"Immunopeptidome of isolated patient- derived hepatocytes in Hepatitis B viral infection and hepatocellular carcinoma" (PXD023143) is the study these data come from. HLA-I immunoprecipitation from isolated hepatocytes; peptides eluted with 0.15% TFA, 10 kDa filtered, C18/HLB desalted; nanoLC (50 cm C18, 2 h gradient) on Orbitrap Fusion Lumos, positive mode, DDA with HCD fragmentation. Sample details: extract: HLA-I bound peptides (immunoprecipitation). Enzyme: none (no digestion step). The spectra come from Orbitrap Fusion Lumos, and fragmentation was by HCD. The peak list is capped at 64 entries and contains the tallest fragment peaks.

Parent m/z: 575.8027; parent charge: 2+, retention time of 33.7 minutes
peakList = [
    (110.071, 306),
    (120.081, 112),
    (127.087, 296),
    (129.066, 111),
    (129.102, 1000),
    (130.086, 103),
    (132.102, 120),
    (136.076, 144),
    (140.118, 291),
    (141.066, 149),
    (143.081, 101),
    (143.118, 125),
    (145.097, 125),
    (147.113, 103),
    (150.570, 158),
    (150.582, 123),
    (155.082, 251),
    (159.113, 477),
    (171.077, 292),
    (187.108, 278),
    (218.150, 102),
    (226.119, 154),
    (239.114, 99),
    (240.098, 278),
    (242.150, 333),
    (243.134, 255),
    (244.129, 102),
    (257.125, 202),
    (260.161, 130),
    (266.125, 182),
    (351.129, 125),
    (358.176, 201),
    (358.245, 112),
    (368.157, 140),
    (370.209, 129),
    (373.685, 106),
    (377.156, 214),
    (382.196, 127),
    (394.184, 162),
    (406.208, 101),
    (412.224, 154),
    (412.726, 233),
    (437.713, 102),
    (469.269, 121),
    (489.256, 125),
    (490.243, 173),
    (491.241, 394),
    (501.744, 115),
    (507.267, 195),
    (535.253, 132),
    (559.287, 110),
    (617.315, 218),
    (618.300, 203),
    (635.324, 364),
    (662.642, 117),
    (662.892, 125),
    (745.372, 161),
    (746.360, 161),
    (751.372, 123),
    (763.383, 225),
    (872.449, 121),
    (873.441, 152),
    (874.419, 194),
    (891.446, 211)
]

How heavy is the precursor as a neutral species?
1149.591 Da; that is (m/z − 1.00728) times 2.

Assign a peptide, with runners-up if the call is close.
* QHQLQQQQL (firm)

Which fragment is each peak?
b5: 635.324
y2-H2O: 242.150
imm(H): 110.071
y2-NH3: 243.134
b6: 763.383
b5-H2O: 617.315
b3-NH3: 377.156
b7: 891.446
b5-NH3: 618.300
b4: 507.267
b7-NH3: 874.419
b2: 266.125
b4-NH3: 490.243
b3: 394.184
b6-NH3: 746.360
b6-H2O: 745.372
b7-H2O: 873.441
y2: 260.161
y3-H2O: 370.209
b6 2+: 382.196
b4-H2O: 489.256
y1: 132.102
b8-NH3 2+: 501.744
b6-NH3 2+: 373.685
b7-NH3 2+: 437.713

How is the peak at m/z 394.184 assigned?
The ion at m/z 394.184 is b3, corresponding to the first 3 residues (QHQ), charge 1+.

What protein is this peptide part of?
PAX-interacting protein 1 (PAXIP1, Q6ZW49), residues 506 to 514.